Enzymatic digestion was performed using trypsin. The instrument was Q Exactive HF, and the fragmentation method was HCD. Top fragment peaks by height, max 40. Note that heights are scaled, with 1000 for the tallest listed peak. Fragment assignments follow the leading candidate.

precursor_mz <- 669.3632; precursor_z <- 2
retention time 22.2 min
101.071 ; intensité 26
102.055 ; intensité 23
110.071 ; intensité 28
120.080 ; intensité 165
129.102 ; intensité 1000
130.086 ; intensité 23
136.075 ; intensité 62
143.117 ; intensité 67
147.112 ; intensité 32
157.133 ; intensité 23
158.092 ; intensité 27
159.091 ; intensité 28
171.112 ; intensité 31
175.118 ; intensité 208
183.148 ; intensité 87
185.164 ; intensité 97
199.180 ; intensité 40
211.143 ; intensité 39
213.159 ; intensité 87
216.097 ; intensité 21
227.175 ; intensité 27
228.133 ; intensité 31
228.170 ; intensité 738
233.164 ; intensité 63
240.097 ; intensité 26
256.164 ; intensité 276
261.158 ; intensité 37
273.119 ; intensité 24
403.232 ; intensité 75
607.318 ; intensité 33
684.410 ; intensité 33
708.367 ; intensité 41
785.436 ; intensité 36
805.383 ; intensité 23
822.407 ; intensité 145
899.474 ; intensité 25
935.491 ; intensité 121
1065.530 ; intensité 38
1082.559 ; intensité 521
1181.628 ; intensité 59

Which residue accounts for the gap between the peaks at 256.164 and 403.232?
The peaks are 147.068 apart, matching phenylalanine (F) with residue mass 147.068.

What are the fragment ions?
y1+ 175.118, y5+ 607.318, y6+ 708.367, y7+ 822.407, y9+ 1082.559, y10+ 1181.628, b2+ 256.164, b3+ 403.232, b8+ 935.491, y1-NH3+ 158.092, y2-NH3+ 273.119, y7-NH3+ 805.383, y9-NH3+ 1065.530, a1+ 129.102, a2+ 228.170, int. NT 216.097, int. IN 228.133, int. FI-CO 233.164, int. FI 261.158, F immonium 120.080

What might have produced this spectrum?
[+57.0215]-VVFINTGFLDR
How sure: 85%

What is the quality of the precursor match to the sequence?
The calculated value is m/z 669.3642, and the resulting error is -1.6 ppm.

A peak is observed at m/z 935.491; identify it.
The m/z 935.491 peak is b8+, meaning the first 8 residues (VVFINTGF), charge 1+.

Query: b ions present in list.
b2, b3 and b8.